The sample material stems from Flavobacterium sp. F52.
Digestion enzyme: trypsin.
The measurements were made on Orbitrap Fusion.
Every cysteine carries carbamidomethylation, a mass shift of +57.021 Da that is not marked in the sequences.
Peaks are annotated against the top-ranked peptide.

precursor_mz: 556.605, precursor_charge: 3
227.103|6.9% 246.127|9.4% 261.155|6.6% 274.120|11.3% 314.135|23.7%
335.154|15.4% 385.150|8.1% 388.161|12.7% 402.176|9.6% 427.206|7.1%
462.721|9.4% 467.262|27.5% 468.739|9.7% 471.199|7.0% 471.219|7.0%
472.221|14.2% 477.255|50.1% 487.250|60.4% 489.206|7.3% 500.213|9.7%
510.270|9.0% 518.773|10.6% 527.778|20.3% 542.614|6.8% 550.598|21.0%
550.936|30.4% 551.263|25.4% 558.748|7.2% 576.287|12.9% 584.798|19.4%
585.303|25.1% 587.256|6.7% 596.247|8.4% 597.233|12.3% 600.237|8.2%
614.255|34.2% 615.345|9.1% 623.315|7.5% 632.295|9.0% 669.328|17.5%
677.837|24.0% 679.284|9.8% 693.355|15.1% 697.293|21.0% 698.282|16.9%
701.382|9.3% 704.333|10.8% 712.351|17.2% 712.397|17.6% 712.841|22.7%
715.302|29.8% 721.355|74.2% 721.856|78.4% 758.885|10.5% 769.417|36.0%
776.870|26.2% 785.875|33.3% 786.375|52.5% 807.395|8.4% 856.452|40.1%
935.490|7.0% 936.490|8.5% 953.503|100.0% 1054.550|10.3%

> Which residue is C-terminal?
K = lysine.

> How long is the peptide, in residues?
Residue count: 15.

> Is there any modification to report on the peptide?
No, none to report.

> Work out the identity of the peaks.
y2 +NK (261.155); y4 +PE (487.250); y5 +K (615.345); y6 +P (712.397); y7 +G (769.417); y8 +S (856.452); y9 +P (953.503); y9²⁺ (477.255); y10 +T (1054.550); y10²⁺ (527.778); y11²⁺ +N (584.798); y12²⁺ +W (677.837); y13²⁺ +S (721.355); y14²⁺ +E (785.875); b2 +PE (227.103); b3 +S (314.135); b4 +W (500.213); b5 +N (614.255); b6 +T (715.302); b13²⁺ (704.333); y9-H2O (935.490); y9-NH3²⁺ (468.739); y10-H2O²⁺ (518.773); y11-NH3²⁺ (576.287); y12-NH3²⁺ (669.328); y13-H2O²⁺ (712.351); y13-NH3²⁺ (712.841); y14-H2O²⁺ (776.870); b5-H2O (596.247); b5-NH3 (597.233); b6-H2O (697.293); b6-NH3 (698.282); a4 (472.221); precursor-H2O³⁺ (550.598); int SW (274.120); int SWN (388.161); int WNT (402.176); int PSGPK (467.262); int SWNT (489.206); precursor-H2O³⁺ iso1 (550.936); y11²⁺ iso1 (585.303); y13²⁺ iso1 (721.856); y14²⁺ iso1 (786.375)

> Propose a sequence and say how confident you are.
PESWNTPSGPKPENK
Probability correct: 99%

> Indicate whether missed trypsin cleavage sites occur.
No missed sites.

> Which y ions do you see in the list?
y2, y4, y5, y6, y7, y8, y9, y10, y11, y12, y13 and y14.